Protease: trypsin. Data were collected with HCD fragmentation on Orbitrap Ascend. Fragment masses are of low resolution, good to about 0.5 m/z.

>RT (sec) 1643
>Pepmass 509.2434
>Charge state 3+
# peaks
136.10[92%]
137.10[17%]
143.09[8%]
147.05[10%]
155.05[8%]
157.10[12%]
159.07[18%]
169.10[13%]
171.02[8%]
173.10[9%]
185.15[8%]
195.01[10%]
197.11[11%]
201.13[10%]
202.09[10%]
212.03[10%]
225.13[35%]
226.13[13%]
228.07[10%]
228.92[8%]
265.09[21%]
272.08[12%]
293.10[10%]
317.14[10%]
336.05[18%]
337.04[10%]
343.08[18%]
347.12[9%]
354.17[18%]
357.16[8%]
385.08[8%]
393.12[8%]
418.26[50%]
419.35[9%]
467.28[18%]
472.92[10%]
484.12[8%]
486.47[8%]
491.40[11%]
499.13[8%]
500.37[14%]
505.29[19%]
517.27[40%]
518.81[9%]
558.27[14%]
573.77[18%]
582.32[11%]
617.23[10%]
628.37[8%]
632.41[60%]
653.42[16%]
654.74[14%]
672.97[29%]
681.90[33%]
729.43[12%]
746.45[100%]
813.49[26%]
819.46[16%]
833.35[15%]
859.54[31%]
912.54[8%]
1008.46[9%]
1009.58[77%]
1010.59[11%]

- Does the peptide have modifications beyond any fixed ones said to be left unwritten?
  Modified: yes (carbamidomethylation on C7 and a heavy SILAC label on K13).

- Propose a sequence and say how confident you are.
  YESHPVC(cam)ADLQAK(+8)
Assignment confidence: very strong, 99%

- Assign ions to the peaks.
  155.05 is y1, 354.17 is y3, 467.28 is y4, 582.32 is y5, 653.42 is y6, 813.49 is y7, 912.54 is y8, 1009.58 is y9, 505.29 is y9^2, 573.77 is y10^2, 681.90 is y12^2, 293.10 is b2, 517.27 is b4, 357.16 is b6^2, 472.92 is b8^2, 265.09 is a2, 136.10 is immonium Y, 1010.59 is y9+i

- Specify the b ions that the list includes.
  b2, b4, b6 and b8.

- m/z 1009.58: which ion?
  Peak at m/z 1009.58, assigned y9: the last 9 residues (PVCADLQAK), charge 1+.

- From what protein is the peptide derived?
  MICOS complex subunit MIC19 (CHCHD3, Q9NX63), residues 177 to 189.

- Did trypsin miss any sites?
  No missed cleavages.